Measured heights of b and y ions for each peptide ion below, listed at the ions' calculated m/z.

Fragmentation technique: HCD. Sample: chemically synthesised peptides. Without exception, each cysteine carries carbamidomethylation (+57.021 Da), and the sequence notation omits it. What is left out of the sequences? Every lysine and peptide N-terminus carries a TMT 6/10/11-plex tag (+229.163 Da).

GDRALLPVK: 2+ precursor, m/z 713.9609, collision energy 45
287.192 8 b_1
376.276 100 y_1
402.219 25 b_2
475.344 5 y_2
513.355 5 y_7²⁺
558.320 20 b_3
572.397 38 y_3
629.357 7 b_4
685.481 6 y_4
742.441 8 b_5
855.525 13 b_6
869.602 7 y_6

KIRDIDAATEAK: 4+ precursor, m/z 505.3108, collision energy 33
224.160 6 y_2²⁺
324.552 5 b_4³⁺
339.205 5 y_4²⁺
376.276 59 y_1
400.589 49 b_6³⁺
424.268 19 b_7³⁺
447.313 100 y_2
447.947 52 b_8³⁺
481.629 36 b_9³⁺
486.324 3 b_4²⁺
524.643 25 b_10³⁺
548.322 5 b_11³⁺
576.355 45 y_3
600.379 27 b_6²⁺
635.898 35 b_7²⁺
671.416 69 b_8²⁺
677.403 17 y_4
721.940 19 b_9²⁺
748.440 2 y_5
786.461 10 b_10²⁺
819.477 4 y_6

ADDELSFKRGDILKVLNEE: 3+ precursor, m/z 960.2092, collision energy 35
301.207 2 b_1
416.234 7 b_2
531.261 10 b_3
660.304 3 b_4
682.877 1 b_8²⁺
760.927 2 b_9²⁺
773.388 1 b_5
846.951 10 b_11²⁺
903.494 1 b_12²⁺
960.556 100 y_6
1110.162 2 y_15²⁺
1174.683 4 y_16²⁺
1186.724 3 y_8
1232.197 1 y_17²⁺

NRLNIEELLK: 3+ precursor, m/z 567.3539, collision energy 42
245.184 2 y_2²⁺
250.661 22 b_2²⁺
307.203 2 b_3²⁺
344.213 9 b_1
364.224 32 b_4²⁺
376.276 100 y_1
420.766 7 b_5²⁺
485.288 48 b_6²⁺
489.360 76 y_2
500.314 5 b_2
549.809 81 b_7²⁺
602.444 30 y_3
606.351 24 b_8²⁺
613.398 2 b_3
662.893 7 b_9²⁺
727.441 8 b_4
731.486 21 y_4
840.525 2 b_5
860.529 13 y_5
969.568 7 b_6
973.613 2 y_6
1087.656 2 y_7
1098.610 19 b_7
1200.740 2 y_8
1211.695 6 b_8
1324.779 3 b_9

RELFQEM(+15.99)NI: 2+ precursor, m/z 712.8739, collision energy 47
132.102 9 y_1
246.145 7 y_2
386.271 30 b_1
388.237 31 b_4²⁺
452.266 100 b_5²⁺
515.314 26 b_2
516.787 73 b_6²⁺
628.398 19 b_3
775.466 45 b_4
903.525 25 b_5
1032.568 17 b_6

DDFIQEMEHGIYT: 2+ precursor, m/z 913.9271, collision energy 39
283.129 10 y_2
345.197 25 b_1
460.224 87 b_2
590.293 7 y_5
607.292 100 b_3
687.813 44 b_9²⁺
716.324 50 b_10²⁺
720.377 92 b_4
772.866 4 b_11²⁺
848.435 65 b_5
977.478 97 b_6
1108.518 40 b_7
1220.562 4 y_10
1237.561 67 b_8

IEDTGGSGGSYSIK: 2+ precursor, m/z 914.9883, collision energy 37
343.254 49 b_1
376.276 100 y_1
472.297 31 b_2
489.360 21 y_2
576.392 31 y_3
587.324 85 b_3
688.371 15 b_4
739.455 15 y_4
745.393 8 b_5
802.414 13 b_6
826.487 13 y_5
883.509 31 y_6
889.446 10 b_7
940.530 11 y_7
946.468 8 b_8
1003.489 13 b_9
1084.584 7 y_9
1090.521 16 b_10
1141.605 16 y_10
1242.653 31 y_11
1253.585 11 b_11
1340.617 18 b_12
1357.680 11 y_12
1453.701 8 b_13
1486.722 13 y_13

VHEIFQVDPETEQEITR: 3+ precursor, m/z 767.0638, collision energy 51
175.119 26 y_1
233.652 32 b_2²⁺
276.167 7 y_2
298.174 31 b_3²⁺
329.239 100 b_1
354.716 4 b_4²⁺
389.251 8 y_3
466.298 97 b_2
518.293 3 y_4
595.340 74 b_3
646.352 5 y_5
708.424 9 b_4
775.394 2 y_6
855.493 2 b_5
876.442 3 y_7
1102.537 2 y_9

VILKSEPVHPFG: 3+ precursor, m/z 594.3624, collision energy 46
223.108 41 y_2
320.160 34 y_3
329.239 44 b_1
442.323 41 b_2
456.836 32 b_4²⁺
457.219 1 y_4
500.352 32 b_5²⁺
555.407 26 b_3
564.873 100 b_6²⁺
613.400 59 b_7²⁺
662.934 12 b_8²⁺
912.665 8 b_4
999.697 4 b_5
1128.739 6 b_6
1225.792 4 b_7

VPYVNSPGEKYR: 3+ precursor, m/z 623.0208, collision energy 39
175.119 23 y_1
329.239 100 b_1
338.182 4 y_2
348.224 8 y_3²⁺
426.291 4 b_2
489.782 13 y_6²⁺
533.298 7 y_7²⁺
589.355 35 b_3
639.854 7 y_9²⁺
688.423 13 b_4
695.440 5 y_3
769.912 43 y_11²⁺
802.466 6 b_5
881.504 3 y_5
978.557 16 y_6
1065.589 6 y_7
1179.632 9 y_8
1278.700 3 y_9
1441.764 1 y_10
1538.816 1 y_11